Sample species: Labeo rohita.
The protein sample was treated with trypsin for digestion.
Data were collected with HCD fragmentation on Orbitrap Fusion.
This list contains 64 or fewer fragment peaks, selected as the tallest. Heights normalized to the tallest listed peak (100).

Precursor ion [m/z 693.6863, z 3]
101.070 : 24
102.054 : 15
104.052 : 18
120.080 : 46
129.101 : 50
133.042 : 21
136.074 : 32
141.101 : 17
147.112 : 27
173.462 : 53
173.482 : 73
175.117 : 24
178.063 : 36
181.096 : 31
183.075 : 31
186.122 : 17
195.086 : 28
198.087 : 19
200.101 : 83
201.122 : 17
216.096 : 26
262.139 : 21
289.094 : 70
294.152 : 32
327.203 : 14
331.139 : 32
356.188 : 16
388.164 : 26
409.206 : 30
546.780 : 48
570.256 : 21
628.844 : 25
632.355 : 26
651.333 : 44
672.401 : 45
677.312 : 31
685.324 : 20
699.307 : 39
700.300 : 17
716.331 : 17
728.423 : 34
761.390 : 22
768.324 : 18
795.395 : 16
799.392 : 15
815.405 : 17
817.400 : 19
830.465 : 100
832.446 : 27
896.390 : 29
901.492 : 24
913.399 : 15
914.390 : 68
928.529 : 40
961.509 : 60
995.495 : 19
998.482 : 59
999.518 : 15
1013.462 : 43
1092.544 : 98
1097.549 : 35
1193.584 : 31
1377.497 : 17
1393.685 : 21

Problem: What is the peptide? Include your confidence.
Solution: AQMVQQSLTPYAEDLKEK [very strong, 99%]

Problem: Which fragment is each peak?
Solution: 101.07 = imm. Q, 102.05 = imm. E, 104.05 = imm. M, 129.10 = y1-H2O, 136.07 = imm. Y, 147.11 = y1, 183.08 = b2-NH3, 200.10 = b2, 331.14 = b3, 356.19 = internal VQQ, 546.78 = y9^2, 632.36 = y5, 761.39 = y6, 815.41 = y7-NH3, 832.45 = y7, 995.50 = y8, 1092.54 = y9, 1193.58 = y10

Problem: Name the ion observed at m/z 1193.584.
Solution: m/z 1193.584 = y10; the last 10 residues (TPYAEDLKEK), charge 1+.

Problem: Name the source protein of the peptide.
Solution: Apolipoprotein Eb (H4Q32_017631, A0ABQ8LXA0), residues 785 to 802 (not unique: other genes encoding it, 2).

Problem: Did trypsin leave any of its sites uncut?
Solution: 1, namely after K16.

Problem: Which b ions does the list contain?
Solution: b2 and b3.